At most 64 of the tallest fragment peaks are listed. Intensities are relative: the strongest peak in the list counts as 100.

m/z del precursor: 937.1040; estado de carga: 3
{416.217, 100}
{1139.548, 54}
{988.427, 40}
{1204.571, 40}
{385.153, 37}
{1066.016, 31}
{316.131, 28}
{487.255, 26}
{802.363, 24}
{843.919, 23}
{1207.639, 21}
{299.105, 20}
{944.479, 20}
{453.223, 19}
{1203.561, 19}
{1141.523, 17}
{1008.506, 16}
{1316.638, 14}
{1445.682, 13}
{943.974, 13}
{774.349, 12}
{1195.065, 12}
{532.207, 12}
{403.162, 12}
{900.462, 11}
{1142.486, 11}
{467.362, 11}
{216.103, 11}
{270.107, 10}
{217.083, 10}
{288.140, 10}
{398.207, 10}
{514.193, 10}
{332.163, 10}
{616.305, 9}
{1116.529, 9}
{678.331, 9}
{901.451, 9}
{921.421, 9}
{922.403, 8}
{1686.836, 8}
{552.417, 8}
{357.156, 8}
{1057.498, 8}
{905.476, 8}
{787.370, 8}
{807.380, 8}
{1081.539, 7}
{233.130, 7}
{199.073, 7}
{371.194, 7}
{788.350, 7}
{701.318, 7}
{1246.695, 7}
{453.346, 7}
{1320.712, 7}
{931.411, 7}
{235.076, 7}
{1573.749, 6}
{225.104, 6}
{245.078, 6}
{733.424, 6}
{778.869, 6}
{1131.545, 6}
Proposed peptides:
#1 DTWEFDESILQELSKGEGEEAPGDK, probability 99%
Calculated mass: 2808.2614 Da
Precursor error: +10.2 ppm
Explained intensity: 65%
Cleavages seen: 19 of 24
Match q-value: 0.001
Termini: one end was not made by the enzyme
Peak annotations:
- 416.217: y4
- 487.255: y5
- 616.305: y6
- 802.363: y8
- 931.411: y9
- 988.427: y10
- 1116.529: y11
- 1203.561: y12
- 1316.638: y13
- 1445.682: y14
- 1573.749: y15
- 787.370: y15++
- 1686.836: y16
- 843.919: y16++
- 900.462: y17++
- 943.974: y18++
- 1008.506: y19++
- 1066.016: y20++
- 1139.548: y21++
- 217.083: b2
- 403.162: b3
- 532.207: b4
- 398.207: y4-H2O
- 778.869: y15-NH3++
- 1057.498: y20-NH3++
- 1195.065: y22-H2O++
- 199.073: b2-H2O
- 385.153: b3-H2O
- 514.193: b4-H2O
- 245.078: int. DE
- 316.131: int. WE
- 371.194: int. LQE
- 944.479: y18++ 13C

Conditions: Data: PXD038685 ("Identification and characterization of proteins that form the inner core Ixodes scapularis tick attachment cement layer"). The study's record names Ixodes scapularis and Oryctolagus cuniculus. Conditions of this sample: extract: urea protein extract, trypsin digest. The proteins had been digested by trypsin. The measurements were made on Q Exactive HF.